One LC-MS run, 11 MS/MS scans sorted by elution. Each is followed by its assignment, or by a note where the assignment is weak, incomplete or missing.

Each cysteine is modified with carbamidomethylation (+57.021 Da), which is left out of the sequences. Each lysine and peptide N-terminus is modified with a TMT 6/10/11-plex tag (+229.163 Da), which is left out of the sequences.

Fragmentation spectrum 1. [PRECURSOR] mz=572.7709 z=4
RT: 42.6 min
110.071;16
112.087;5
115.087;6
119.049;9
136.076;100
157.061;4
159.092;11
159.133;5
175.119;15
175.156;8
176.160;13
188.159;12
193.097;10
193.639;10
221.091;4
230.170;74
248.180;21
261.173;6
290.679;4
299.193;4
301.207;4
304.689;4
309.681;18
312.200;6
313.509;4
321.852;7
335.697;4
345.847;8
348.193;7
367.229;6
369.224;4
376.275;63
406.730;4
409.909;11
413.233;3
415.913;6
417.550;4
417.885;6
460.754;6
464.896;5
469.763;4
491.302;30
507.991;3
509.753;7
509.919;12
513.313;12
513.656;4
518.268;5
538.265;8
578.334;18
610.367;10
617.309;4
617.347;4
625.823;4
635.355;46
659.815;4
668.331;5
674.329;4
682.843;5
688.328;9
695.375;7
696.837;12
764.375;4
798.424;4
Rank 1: HGRDS[Phospho]RDGWGGYGSDK
Certainty: 99%
Precursor error: +0.3 ppm
Matched intensity: 59%
Backbone bonds with an ion: 8 of 15
Order taken from the database: G2-R3, S5-G11
Matched peaks:
- 110.07: Imm-H
- 112.09: Imm-R-NH3
- 136.08: Imm-Y
- 159.09: Imm-W
- 193.10: int(GY-CO)
- 221.09: int(GY)
- 230.17: tag ion
- 290.68: b3++
- 348.19: b4++
- 367.23: b1
- 376.28: y1
- 460.75: b6-H3PO4++
- 491.30: y2
- 518.27: b7-H3PO4++
- 578.33: y3
- 617.35: y4-H2O
- 635.36: y4
- 668.33: b10-H3PO4++
- 695.38: b4
- 696.84: b11-H3PO4++
- 798.42: y5

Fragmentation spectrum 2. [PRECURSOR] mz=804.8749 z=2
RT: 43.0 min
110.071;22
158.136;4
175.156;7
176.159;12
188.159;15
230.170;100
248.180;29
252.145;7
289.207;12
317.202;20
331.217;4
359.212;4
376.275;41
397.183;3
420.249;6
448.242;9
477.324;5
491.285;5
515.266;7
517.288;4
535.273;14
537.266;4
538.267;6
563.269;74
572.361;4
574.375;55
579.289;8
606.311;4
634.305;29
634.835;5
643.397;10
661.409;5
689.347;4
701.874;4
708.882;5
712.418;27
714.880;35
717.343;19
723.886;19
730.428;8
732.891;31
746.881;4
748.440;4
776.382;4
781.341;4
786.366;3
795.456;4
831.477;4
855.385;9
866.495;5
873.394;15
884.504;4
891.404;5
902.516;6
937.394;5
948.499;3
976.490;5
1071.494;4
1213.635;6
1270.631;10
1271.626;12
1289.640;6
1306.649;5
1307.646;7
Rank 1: SMDAM[Oxidation]S[Phospho]SPTK
Certainty: 65%
Competing matches: SMDAM[Oxidation]SS[Phospho]PTK (30%)
From protein: Microtubule-actin cross-linking factor 1, isoforms 1/2/3/4/5 (MACF1, Q9UPN3)
Matched peaks for the leading candidate:
- 230.17: tag ion
- 289.21: a1
- 317.20: b1
- 376.28: y1
- 420.25: a2
- 448.24: b2
- 477.32: y2
- 535.27: a3
- 563.27: b3
- 574.38: y3
- 606.31: a4
- 634.31: b4
- 643.40: y4-H2O
- 661.41: y4
- 717.34: b5-CH4SO
- 730.43: y5-H3PO4
- 781.34: b5
- 937.39: b7-H3PO4
- 948.50: y7-H3PO4

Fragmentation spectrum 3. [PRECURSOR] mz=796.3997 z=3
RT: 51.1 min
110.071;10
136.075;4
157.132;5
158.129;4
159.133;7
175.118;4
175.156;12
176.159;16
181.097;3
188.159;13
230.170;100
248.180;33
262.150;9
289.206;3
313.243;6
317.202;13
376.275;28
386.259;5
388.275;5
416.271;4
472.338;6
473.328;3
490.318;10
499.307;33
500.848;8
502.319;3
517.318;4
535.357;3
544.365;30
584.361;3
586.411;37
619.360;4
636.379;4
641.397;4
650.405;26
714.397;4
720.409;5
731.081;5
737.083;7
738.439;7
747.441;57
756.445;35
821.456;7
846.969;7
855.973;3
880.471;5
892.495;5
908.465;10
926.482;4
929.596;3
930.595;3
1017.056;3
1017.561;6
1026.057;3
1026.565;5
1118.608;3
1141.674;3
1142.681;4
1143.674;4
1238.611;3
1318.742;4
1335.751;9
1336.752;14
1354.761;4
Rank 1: SVT[Phospho]PKNS[Phospho]YATTENK
Certainty: 90%
Competing matches: SVTPKNS[Phospho]Y[Phospho]ATTENK (5%)
Precursor error: -0.8 ppm
Matched intensity: 33%
Backbone bonds with an ion: 8 of 13
From protein: BAR/IMD domain-containing adapter protein 2 (BAIAP2, Q9UQB8)
Order taken from the database: T3-Y8
Matched peaks for the leading candidate:
- 136.08: Imm-Y
- 230.17: tag ion
- 289.21: a1
- 317.20: b1
- 376.28: y1
- 388.28: a2
- 416.27: b2
- 490.32: y2
- 499.31: b3-H3PO4
- 619.36: y3
- 720.41: y4
- 821.46: y5
- 846.97: y11-H3PO4++
- 892.50: y6
- 1238.61: y9-H3PO4

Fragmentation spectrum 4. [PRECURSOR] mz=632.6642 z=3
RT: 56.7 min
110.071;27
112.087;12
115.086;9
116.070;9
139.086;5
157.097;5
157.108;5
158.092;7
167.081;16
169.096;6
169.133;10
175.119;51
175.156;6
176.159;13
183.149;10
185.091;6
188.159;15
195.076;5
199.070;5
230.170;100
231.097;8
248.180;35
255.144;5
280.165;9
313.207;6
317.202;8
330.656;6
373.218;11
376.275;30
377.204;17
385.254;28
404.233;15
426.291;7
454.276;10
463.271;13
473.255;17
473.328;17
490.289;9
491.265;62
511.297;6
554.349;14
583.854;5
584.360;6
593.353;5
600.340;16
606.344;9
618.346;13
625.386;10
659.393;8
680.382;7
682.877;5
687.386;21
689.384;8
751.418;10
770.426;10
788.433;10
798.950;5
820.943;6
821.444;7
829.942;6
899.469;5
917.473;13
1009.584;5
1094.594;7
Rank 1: SSSPVTELASRS[Phospho]PIR
Certainty: 95%
Precursor error: -0.5 ppm
Matched intensity: 47%
Backbone bonds with an ion: 8 of 14
From protein: Serine/arginine repetitive matrix protein 2 (SRRM2, Q9UQ35)
Order taken from the database: P4-V5, L8-S12, P13-I14
Matched peaks:
- 112.09: Imm-R-NH3
- 157.11: y1-H2O
- 158.09: y1-NH3
- 175.12: y1
- 230.17: tag ion
- 317.20: b1
- 385.25: y3
- 404.23: b2
- 454.28: y4-H3PO4
- 463.27: a3
- 473.26: b3-H2O
- 491.27: b3
- 659.39: a5
- 687.39: b5
- 770.43: b6-H2O
- 788.43: b6
- 899.47: b7-H2O
- 917.47: b7

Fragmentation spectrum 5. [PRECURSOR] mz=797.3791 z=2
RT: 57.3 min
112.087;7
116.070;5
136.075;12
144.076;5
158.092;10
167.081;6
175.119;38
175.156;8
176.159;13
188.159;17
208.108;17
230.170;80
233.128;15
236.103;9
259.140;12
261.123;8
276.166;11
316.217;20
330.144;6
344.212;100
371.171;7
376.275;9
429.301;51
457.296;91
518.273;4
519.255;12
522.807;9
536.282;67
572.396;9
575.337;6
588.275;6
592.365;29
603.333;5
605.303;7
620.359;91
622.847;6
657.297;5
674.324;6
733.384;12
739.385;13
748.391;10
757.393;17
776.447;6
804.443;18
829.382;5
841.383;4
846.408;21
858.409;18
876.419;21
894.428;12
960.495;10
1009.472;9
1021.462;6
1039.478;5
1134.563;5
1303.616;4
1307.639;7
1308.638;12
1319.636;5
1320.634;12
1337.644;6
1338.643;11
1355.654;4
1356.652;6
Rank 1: NLYPSSS[Phospho]PYTR
Certainty: 95%
Precursor error: -0.1 ppm
Matched intensity: 69%
Backbone bonds with an ion: 7 of 10
From protein: Protein SGT1 homolog (SUGT1, Q9Y2Z0)
Order taken from the database: P4-S5, S6-S7, P8-Y9
Matched peaks:
- 112.09: Imm-R-NH3
- 136.08: Imm-Y
- 158.09: y1-NH3
- 175.12: y1
- 230.17: tag ion
- 233.13: int(YP-CO)
- 259.14: y2-NH3
- 261.12: int(YP)
- 276.17: y2
- 316.22: a1
- 344.21: b1
- 429.30: a2
- 457.30: b2
- 518.27: y4-H2O
- 519.26: y4-NH3
- 536.28: y4
- 592.37: a3
- 603.33: b3-NH3
- 605.30: y5-H3PO4
- 620.36: b3
- 748.39: prec-H3PO4++
- 776.45: a5
- 804.44: b5
- 876.42: y8-H3PO4
- 960.50: b7-H3PO4
- 1039.48: y9-H3PO4

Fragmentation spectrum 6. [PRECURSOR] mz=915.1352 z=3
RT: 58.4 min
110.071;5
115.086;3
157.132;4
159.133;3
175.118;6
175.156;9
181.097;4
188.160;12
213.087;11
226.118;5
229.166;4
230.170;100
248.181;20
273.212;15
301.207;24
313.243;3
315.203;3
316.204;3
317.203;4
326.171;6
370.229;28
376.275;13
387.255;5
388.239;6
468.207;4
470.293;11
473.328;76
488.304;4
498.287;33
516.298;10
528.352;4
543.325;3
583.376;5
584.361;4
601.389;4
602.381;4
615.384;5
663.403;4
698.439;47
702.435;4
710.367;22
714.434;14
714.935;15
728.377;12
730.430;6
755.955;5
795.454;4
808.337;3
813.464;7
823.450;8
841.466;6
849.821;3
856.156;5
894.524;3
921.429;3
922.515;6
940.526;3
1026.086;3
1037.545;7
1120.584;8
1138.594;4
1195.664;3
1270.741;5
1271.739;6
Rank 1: AS[Phospho]QPDLVDT[Phospho]PTSSKPQPK
Certainty: 98%
Precursor error: -0.5 ppm
Matched intensity: 71%
Backbone bonds with an ion: 11 of 17
From protein: Proliferation marker protein Ki-67 (MKI67, P46013)
Order taken from the database: Q3-D5, V7-T9, P10-T11
Matched peaks:
- 213.09: int(PD)
- 226.12: int(QP)
- 230.17: tag ion
- 273.21: a1
- 301.21: b1
- 326.17: int(PDL)
- 370.23: b2-H3PO4
- 376.28: y1
- 468.21: b2
- 473.33: y2
- 498.29: b3-H3PO4
- 528.35: y5++
- 583.38: y3-H2O
- 584.36: y3-NH3
- 601.39: y3
- 615.38: y7++
- 698.44: y4
- 710.37: b5-H3PO4
- 714.43: y9++
- 714.94: y9++ isotope
- 730.43: int(PTSSK)
- 755.96: y10-H3PO4++
- 808.34: b5
- 813.46: y11-H3PO4++
- 823.45: b6-H3PO4
- 921.43: b6
- 922.52: b7-H3PO4
- 1037.55: b8-H3PO4
- 1138.59: y16++

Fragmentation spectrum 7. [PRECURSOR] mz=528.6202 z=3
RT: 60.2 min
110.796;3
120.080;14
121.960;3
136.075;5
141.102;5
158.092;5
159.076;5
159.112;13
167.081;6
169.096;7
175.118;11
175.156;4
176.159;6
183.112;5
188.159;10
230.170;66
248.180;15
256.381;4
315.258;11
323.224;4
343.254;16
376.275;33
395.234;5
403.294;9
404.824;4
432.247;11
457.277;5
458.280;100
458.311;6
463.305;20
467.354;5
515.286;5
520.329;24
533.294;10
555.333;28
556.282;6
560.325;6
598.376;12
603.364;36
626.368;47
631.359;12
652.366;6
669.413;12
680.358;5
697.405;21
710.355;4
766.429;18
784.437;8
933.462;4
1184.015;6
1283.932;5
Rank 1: LDPAASVT[Phospho]GSK
Certainty: 98%
Precursor error: +0.9 ppm
Matched intensity: 69%
Backbone bonds with an ion: 9 of 10
From protein: Proliferation marker protein Ki-67 (MKI67, P46013)
Order taken from the database: V7-T8
Matched peaks:
- 141.10: int(PA-CO)
- 159.08: int(AS)
- 169.10: int(PA)
- 230.17: tag ion
- 315.26: a1
- 343.25: b1
- 376.28: y1
- 395.23: y6-H3PO4++
- 458.28: b2
- 463.31: y2
- 520.33: y3
- 555.33: b3
- 598.38: a4
- 603.36: y4-H3PO4
- 626.37: b4
- 669.41: a5
- 697.41: b5
- 766.43: b6-H2O
- 784.44: b6

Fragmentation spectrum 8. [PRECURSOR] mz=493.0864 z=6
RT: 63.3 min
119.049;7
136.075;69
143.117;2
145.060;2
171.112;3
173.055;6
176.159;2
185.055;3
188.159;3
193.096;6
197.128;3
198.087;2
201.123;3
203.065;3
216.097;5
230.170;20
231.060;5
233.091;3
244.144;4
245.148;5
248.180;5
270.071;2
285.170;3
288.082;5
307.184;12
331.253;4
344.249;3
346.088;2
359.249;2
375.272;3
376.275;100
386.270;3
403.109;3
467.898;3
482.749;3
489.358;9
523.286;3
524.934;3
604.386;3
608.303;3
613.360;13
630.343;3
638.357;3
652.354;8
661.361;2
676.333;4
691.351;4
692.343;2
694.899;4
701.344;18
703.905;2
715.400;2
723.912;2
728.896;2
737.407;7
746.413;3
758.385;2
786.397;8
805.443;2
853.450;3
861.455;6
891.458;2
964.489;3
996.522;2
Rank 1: RGTS[Phospho]PRPPEGGLGYSQLGDDDLK
Certainty: 80%
Competing matches: RGT[Phospho]SPRPPEGGLGYSQLGDDDLK (10%)
Matched peaks for the leading candidate:
- 136.08: Imm-Y
- 143.12: int(GL-CO)
- 145.06: int(GD-CO)
- 171.11: int(GL)
- 173.06: int(GD)
- 198.09: int(SQ-H2O)
- 203.07: int(DD-CO)
- 216.10: int(SQ)
- 230.17: tag ion
- 231.06: int(DD)
- 288.08: int(GDD)
- 307.18: b4-H3PO4++
- 346.09: int(DDD)
- 359.25: y1-NH3
- 376.28: y1
- 386.27: b1
- 403.11: int(GDDD)
- 467.90: b11+++
- 482.75: b6++
- 489.36: y2
- 604.39: y3
- 613.36: b4-H3PO4
- 652.35: b11-H3PO4++
- 692.34: b11-H2O++
- 701.34: b11++
- 737.41: b13-H3PO4++
- 786.40: b13++
- 891.46: y6
- 964.49: b6

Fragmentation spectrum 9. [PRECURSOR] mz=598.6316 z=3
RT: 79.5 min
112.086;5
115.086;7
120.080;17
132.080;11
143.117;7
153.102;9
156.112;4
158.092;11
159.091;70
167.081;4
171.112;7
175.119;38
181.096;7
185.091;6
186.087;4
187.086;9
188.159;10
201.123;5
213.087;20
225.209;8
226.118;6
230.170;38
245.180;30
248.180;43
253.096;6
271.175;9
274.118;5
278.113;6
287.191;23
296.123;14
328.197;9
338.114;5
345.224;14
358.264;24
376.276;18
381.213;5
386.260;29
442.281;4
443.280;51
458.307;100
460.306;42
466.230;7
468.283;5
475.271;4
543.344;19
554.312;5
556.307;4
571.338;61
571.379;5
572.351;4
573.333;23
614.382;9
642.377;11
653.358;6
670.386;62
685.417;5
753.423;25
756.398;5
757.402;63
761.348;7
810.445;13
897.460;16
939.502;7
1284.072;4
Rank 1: GVGQADWT[Phospho]PDLGLR
Certainty: 99%
Precursor error: +1.0 ppm
Matched intensity: 68%
Backbone bonds with an ion: 11 of 13
From protein: 182 kDa tankyrase-1-binding protein (TNKS1BP1, Q9C0C2)
Order taken from the database: W7-T8, G12-L13
Matched peaks:
- 112.09: Imm-R-NH3
- 143.12: int(LG-CO)
- 158.09: y1-NH3
- 159.09: Imm-W
- 171.11: int(LG)
- 175.12: y1
- 185.09: int(PD-CO)
- 186.09: int(GQ)
- 213.09: int(PD)
- 230.17: tag ion
- 271.18: y2-NH3
- 287.19: b1
- 328.20: y3-NH3
- 345.22: y3
- 358.26: a2
- 386.26: b2
- 443.28: b3
- 458.31: y4
- 543.34: a4
- 554.31: b4-NH3
- 556.31: y5-NH3
- 571.34: b4
- 573.33: y5
- 614.38: a5
- 642.38: b5
- 653.36: y6-NH3
- 670.39: y6
- 753.42: y7-H3PO4
- 757.40: b6
- 939.50: y8-H3PO4

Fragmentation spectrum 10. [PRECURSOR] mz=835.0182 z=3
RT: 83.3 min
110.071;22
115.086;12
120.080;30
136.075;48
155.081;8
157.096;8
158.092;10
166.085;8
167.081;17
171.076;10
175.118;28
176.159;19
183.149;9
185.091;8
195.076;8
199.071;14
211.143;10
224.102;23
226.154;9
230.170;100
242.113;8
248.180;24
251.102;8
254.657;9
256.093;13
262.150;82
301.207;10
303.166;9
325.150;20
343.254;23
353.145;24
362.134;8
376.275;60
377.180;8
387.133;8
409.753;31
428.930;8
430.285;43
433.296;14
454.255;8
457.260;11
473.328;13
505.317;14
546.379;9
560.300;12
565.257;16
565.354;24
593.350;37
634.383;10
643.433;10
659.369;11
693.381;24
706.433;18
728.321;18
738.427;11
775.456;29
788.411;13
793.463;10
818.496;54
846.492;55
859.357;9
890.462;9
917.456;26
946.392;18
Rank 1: LSYLS[Phospho]APGS[Phospho]EYSMYSTDSR
Certainty: 45%
Competing matches: LSYLS[Phospho]APGSEY[Phospho]SMYSTDSR (30%); LSYLSAPGS[Phospho]EY[Phospho]SMYSTDSR (20%)
From protein: Tight junction protein 1 (TJP1, Q07157)
Matched peaks for the leading candidate:
- 136.08: Imm-Y
- 158.09: y1-NH3
- 175.12: y1
- 230.17: tag ion
- 262.15: y2
- 343.25: b1
- 377.18: y3
- 430.29: b2
- 565.26: y5
- 565.35: a3
- 593.35: b3
- 706.43: b4
- 728.32: y6
- 775.46: b5-H3PO4
- 846.49: b6-H3PO4
- 859.36: y7
- 946.39: y8

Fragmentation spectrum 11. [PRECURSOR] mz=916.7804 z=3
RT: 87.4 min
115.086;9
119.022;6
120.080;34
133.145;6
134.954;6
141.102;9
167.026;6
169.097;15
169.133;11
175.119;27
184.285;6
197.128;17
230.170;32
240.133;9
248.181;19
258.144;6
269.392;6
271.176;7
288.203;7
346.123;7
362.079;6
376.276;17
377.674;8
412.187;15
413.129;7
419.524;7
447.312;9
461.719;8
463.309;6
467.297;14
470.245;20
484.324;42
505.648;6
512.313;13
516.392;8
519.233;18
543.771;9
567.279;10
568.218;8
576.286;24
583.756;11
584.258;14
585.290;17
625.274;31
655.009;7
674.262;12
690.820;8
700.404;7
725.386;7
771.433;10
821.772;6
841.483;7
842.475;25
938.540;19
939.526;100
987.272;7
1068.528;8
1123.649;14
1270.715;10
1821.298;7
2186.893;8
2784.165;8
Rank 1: RGS[Phospho]SGS[Phospho]VDETLFALPAASEPVIR
Certainty: 70%
Competing matches: RGSS[Phospho]GS[Phospho]VDETLFALPAASEPVIR (20%); RGS[Phospho]S[Phospho]GSVDETLFALPAASEPVIR (5%)
From protein: Reticulon-4 (RTN4, Q9NQC3)
Matched peaks for the leading candidate:
- 120.08: Imm-F
- 141.10: int(PA-CO)
- 169.10: int(PA)
- 169.13: int(PV-CO)
- 175.12: y1
- 197.13: int(PV)
- 230.17: tag ion
- 240.13: int(PAA)
- 271.18: y2-NH3
- 288.20: y2
- 346.12: int(DET)
- 377.67: b5++
- 412.19: b6-H3PO4++
- 461.72: b7-H3PO4++
- 467.30: y4-NH3
- 484.32: y4
- 512.31: b3-H3PO4
- 519.23: b8-H3PO4++
- 568.22: b8++
- 583.76: b9-H3PO4++
- 584.26: b9-H3PO4++ isotope
- 674.26: b10-H2O++
- 690.82: b11-H3PO4++
- 700.40: y6
- 771.43: y7
- 842.48: y8
- 939.53: y9
- 1123.65: y11
- 1270.72: y12

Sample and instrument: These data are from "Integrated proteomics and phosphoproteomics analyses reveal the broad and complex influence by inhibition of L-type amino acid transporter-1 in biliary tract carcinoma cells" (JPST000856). Species of origin: Homo sapiens. Protein digestion was performed with trypsin. The instrument in this experiment was Q Exactive.